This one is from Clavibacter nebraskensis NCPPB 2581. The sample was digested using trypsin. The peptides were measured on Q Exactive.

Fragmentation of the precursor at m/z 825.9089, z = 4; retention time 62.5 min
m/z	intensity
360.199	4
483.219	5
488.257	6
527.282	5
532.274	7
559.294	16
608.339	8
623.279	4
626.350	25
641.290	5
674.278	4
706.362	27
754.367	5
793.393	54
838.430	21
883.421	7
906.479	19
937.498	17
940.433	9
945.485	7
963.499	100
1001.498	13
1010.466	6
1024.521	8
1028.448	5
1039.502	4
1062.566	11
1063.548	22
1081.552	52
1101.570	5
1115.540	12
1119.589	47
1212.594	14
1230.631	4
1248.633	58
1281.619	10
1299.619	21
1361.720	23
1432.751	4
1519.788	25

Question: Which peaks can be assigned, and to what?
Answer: 360.199 [y4] | 488.257 [y5] | 559.294 [y6] | 706.362 [y7] | 793.393 [y8] | 906.479 [y9] | 963.499 [y10] | 1062.566 [y11] | 1119.589 [y12] | 1248.633 [y13] | 1361.720 [y14] | 1432.751 [y15] | 1519.788 [y16] | 1001.498 [y21²⁺] | 527.282 [b5] | 626.350 [b6] | 838.430 [b8] | 937.498 [b9] | 1024.521 [b10] | 1081.552 [b11] | 1212.594 [b12] | 1299.619 [b13] | 945.485 [y10-H2O] | 1101.570 [y12-H2O] | 1230.631 [y13-H2O] | 608.339 [b6-H2O] | 1063.548 [b11-H2O] | 1281.619 [b13-H2O] | 483.219 [int. PADAQ]

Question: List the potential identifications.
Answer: TPTVQVPDVSGMSPADAQSAIEGVGLSFAQGGAR
Confidence: confident
Not ruled out: none in contention

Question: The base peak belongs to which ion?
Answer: The signal at m/z 963.499 is annotated y10: the last 10 residues (GLSFAQGGAR), charge 1+.

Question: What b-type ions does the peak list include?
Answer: b5, b6, b8, b9, b10, b11, b12 and b13.